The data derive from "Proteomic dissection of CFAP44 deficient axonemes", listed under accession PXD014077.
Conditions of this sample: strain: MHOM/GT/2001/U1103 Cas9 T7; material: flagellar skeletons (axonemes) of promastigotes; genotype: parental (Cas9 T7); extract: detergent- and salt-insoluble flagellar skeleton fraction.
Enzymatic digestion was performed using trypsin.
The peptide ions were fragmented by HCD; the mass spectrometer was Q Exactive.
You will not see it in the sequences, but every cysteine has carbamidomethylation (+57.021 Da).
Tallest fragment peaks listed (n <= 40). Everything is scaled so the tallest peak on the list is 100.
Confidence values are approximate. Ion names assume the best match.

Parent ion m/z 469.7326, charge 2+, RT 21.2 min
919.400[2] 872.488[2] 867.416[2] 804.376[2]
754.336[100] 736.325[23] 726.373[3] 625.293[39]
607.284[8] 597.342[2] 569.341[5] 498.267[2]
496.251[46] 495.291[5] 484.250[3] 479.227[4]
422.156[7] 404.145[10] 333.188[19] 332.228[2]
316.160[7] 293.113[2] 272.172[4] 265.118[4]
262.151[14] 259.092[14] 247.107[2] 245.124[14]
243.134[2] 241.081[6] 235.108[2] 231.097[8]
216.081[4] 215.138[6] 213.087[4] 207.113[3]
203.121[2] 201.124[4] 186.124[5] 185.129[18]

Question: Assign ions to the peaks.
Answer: 262.151 [y2], 333.188 [y3], 496.251 [y4], 625.293 [y5], 754.336 [y6], 867.416 [y7], 185.129 [b2], 245.124 [y2-NH3], 316.160 [y3-NH3], 479.227 [y4-NH3], 607.284 [y5-H2O], 736.325 [y6-H2O], 207.113 [internal-YA-CO], 215.138 [internal-IE-CO], 231.097 [internal-EE-CO], 235.108 [internal-YA], 241.081 [internal-EE-H2O], 243.134 [internal-IE], 259.092 [internal-EE], 265.118 [internal-EY-CO], 293.113 [internal-EY], 404.145 [internal-EEY-H2O], 422.156 [internal-EEY]

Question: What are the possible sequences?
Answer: AIEEYASR (confidence 99%)

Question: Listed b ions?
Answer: b2.

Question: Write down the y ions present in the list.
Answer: y2, y3, y4, y5, y6 and y7.

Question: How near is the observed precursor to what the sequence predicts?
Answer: The theoretical m/z is 469.7325, which gives an error of +0.1 ppm.

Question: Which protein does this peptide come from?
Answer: Uncharacterized protein (LMXM_34_3720, E9B6Q0), residues 20 to 27.